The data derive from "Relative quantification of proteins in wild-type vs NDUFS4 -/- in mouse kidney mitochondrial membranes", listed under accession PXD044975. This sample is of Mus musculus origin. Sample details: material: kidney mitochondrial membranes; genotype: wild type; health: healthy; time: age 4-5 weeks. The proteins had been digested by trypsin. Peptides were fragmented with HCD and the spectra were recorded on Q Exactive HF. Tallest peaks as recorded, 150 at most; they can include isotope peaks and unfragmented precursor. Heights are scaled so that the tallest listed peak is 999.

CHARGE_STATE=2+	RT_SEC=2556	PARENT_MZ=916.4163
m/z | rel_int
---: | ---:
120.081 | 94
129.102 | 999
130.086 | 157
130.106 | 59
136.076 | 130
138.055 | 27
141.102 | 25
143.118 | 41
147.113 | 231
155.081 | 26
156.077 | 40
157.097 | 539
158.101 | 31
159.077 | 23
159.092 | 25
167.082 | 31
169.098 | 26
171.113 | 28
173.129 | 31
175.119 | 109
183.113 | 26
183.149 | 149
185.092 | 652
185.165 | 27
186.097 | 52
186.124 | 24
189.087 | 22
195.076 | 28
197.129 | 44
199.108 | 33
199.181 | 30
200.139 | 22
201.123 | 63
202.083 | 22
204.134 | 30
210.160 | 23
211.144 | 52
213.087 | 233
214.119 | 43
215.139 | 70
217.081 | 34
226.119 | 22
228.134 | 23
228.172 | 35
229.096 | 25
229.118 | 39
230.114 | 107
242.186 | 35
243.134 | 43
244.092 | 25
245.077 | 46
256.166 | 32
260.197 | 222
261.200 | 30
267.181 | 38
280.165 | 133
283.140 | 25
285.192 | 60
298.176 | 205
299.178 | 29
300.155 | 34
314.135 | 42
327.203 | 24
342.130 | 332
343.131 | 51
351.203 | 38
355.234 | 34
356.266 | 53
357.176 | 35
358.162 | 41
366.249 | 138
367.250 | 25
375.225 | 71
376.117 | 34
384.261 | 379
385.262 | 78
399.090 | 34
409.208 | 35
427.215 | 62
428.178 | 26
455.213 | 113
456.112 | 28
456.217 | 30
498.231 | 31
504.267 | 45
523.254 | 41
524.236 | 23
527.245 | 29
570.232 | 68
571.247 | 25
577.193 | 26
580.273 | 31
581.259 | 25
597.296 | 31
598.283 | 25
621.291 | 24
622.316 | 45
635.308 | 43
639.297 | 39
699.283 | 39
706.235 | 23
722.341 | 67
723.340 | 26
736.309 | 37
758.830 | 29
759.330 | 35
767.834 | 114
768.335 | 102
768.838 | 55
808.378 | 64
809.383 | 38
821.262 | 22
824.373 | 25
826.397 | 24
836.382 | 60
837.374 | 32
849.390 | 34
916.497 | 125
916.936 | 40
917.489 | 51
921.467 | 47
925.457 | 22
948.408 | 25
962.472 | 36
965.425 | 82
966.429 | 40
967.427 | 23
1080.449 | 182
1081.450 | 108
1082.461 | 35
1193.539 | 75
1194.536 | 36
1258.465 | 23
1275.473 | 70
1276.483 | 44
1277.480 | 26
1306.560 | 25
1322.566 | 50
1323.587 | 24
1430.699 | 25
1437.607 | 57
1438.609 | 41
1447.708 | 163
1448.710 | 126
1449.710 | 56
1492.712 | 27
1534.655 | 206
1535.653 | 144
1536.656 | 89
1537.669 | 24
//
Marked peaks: 147.113 (y_1 +K), 260.197 (y_2 +I), 375.225 (y_3 +D), 504.267 (y_4 +E), 635.308 (y_5 +M), 722.341 (y_6 +S), 836.382 (y_7 +N), 965.425 (y_8 +E), 1080.449 (y_9 +D), 1193.539 (y_10 +I), 1437.607 (y_12 +DE), 1534.655 (y_13 +P), 767.834 (y_13++), 824.373 (y_14++ +L), 185.092 (b_2 +SP), 298.176 (b_3 +L), 639.297 (b_6 +PDE), 129.102 (y_1-H2O), 130.086 (y_1-NH3), 242.186 (y_2-H2O), 948.408 (y_8-NH3), 758.830 (y_13-H2O++), 167.082 (b_2-H2O), 280.165 (b_3-H2O), 621.291 (b_6-H2O), 157.097 (a_2), 342.130 (int PDE), 358.162 (int DEI), 376.117 (int MED), 455.213 (int LPDE), 699.283 (int PDEIDE), 130.106 (y_1-H2O M+1), 158.101 (a_2 M+1), 186.097 (b_2 M+1), 261.200 (y_2 M+1), 299.178 (b_3 M+1), 343.131 (int PDE M+1), 456.217 (int LPDE M+1), 723.340 (y_6 M+1), 759.330 (y_13-H2O++ M+1), 768.335 (y_13++ M+1), 768.838 (y_13++ M+2), 966.429 (y_8 M+1), 967.427 (y_8 M+2), 1081.450 (y_9 M+1), 1082.461 (y_9 M+2), 1194.536 (y_10 M+1), 1438.609 (y_12 M+1), 1535.653 (y_13 M+1), 1536.656 (y_13 M+2), 1537.669 (y_13 M+3)
Suggested sequence: SPLPDEIDENSMEDIK
Match confidence: 99%
Runners-up: none
Modified residues: none
Chemical formula: C76H122N18O32S
Monoisotopic mass: 1830.8193 Da
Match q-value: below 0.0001
From protein: Chloride intracellular channel protein 4 (Clic4, Q9QYB1)
Neutral mass: 1830.818 Da